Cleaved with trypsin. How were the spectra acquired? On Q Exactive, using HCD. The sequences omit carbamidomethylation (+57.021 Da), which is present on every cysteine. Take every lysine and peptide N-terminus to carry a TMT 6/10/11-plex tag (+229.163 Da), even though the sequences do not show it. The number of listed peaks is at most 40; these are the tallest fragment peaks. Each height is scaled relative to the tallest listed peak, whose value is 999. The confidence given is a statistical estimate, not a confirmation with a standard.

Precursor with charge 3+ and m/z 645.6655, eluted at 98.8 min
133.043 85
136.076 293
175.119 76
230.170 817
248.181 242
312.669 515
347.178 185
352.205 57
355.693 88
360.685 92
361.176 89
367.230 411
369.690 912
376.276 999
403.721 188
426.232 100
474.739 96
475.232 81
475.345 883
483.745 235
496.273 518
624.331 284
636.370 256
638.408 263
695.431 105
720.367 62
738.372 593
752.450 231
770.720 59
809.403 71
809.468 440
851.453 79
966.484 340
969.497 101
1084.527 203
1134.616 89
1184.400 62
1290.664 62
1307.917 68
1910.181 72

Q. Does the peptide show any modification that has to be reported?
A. The answer is no.

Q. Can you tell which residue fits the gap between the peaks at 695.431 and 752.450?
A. The separation is 57.019, consistent with glycine (G) at residue mass 57.021.

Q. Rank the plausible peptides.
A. HEQNIDCGGGYVK (almost certain, 99%)

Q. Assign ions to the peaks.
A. 133.043 = immonium C(cam); 136.076 = immonium Y; 230.170 = whole tag; 312.669 = b3^2; 360.685 = b4-H2O^2; 361.176 = b4-NH3^2; 367.230 = b1; 369.690 = b4^2; 376.276 = y1; 426.232 = b5^2; 474.739 = b6-H2O^2; 475.232 = b6-NH3^2; 475.345 = y2; 483.745 = b6^2; 496.273 = b2; 624.331 = b3; 638.408 = y3; 695.431 = y4; 720.367 = y11^2; 738.372 = b4; 752.450 = y5; 809.468 = y6; 851.453 = b5; 966.484 = b6; 969.497 = y7; 1084.527 = y8